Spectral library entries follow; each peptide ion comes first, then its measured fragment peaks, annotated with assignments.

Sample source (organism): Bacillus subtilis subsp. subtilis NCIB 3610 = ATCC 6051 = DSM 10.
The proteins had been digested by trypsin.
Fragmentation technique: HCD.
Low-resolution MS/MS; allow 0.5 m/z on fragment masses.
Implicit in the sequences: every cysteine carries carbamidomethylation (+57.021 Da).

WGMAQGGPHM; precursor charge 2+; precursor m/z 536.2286
207.12 = 95,
227.11 = 369,
235.08 = 151,
244.08 = 663 (b2),
245.02 = 105,
275.15 = 84,
282.05 = 96,
287.19 = 203 (y2),
349.43 = 170,
358.00 = 100,
375.10 = 200 (b3),
384.08 = 288 (y3),
390.78 = 79,
406.22 = 94,
418.22 = 75 (a4),
428.98 = 96,
430.98 = 75,
439.34 = 316,
441.11 = 167 (y4),
446.08 = 123 (b4),
453.42 = 227,
460.08 = 73,
462.14 = 96,
498.17 = 608 (y5),
499.16 = 107 (y5 M+1),
518.17 = 99,
519.14 = 192,
527.83 = 1000,
557.10 = 73 (b5-NH3),
608.21 = 159 (y6-H2O),
609.13 = 292,
626.10 = 166 (y6),
671.21 = 191 (b7-NH3),
697.25 = 670 (y7),
698.23 = 157 (y7 M+1),
828.20 = 348 (y8),
829.17 = 92 (y8 M+1),
885.31 = 649 (y9),
886.29 = 268 (y9 M+1),
940.36 = 95
Est. probability: 0.99

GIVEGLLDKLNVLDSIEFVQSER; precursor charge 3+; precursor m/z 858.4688
215.12 = 127,
229.16 = 265,
243.13 = 148,
244.03 = 144,
270.17 = 282 (b3),
272.12 = 135,
298.15 = 131,
318.30 = 222,
328.07 = 133,
391.12 = 340 (y3),
399.17 = 250 (b4),
459.29 = 146,
502.18 = 127 (y4-NH3),
519.18 = 470 (y4),
520.47 = 255,
528.18 = 149,
541.15 = 165,
555.15 = 129,
569.43 = 223 (b6),
570.51 = 136,
584.29 = 142,
618.19 = 329 (y5),
619.18 = 155 (y5 M+1),
626.69 = 344 (b12^2),
640.57 = 134,
682.53 = 172,
765.21 = 524 (y6),
766.33 = 366,
783.89 = 166 (b15^2),
869.36 = 134,
894.33 = 1000 (y7),
895.29 = 603 (y7 M+1),
896.21 = 172,
946.78 = 152 (y16^2),
981.23 = 142,
1007.64 = 174 (y8),
1094.51 = 240 (y9),
1095.49 = 249,
1152.52 = 262 (b11 or y20^2),
1153.45 = 232
Est. probability: 0.99